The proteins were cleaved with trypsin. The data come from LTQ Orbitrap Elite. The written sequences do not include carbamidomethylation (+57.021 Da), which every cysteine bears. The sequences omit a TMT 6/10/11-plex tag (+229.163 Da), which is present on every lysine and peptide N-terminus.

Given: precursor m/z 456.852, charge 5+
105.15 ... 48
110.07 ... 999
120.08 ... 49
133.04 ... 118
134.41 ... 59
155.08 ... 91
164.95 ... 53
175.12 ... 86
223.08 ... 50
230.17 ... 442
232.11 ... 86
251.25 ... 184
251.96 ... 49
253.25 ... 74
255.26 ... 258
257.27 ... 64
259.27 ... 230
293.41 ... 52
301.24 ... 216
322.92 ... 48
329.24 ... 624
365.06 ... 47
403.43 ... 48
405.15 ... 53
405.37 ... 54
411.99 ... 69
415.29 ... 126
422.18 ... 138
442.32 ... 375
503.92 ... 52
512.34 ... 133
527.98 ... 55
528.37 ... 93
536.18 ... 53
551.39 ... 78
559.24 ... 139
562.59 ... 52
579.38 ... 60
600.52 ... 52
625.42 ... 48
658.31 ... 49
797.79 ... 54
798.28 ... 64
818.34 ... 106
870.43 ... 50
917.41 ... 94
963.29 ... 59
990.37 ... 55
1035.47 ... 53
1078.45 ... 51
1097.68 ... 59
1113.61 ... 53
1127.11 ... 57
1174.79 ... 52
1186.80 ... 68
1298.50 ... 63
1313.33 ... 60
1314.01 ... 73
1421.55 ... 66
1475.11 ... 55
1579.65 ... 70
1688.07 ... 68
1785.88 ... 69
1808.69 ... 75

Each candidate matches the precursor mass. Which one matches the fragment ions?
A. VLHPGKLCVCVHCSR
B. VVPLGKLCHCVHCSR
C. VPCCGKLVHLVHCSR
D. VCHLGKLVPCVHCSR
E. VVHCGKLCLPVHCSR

Which one? A, VLHPGKLCVCVHCSR. Match counts for b and y ions: 9 for A, 6 for B, 5 for C, 6 for D and 5 for E.

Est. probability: 99%
Assigned peaks:
immonium H: 110.07
immonium C(cam): 133.04
internal PG: 155.08
y1+: 175.12
whole tag: 230.17
a1+: 301.24
b1+: 329.24
y3-NH3+: 405.15
internal GK: 415.29
y3+: 422.18
b2+: 442.32
internal PGK: 512.34
internal GKL: 528.37
a3+: 551.39
y4+: 559.24
b3+: 579.38
internal PGKL: 625.42
y5+: 658.31
y6+: 818.34
y7+: 917.41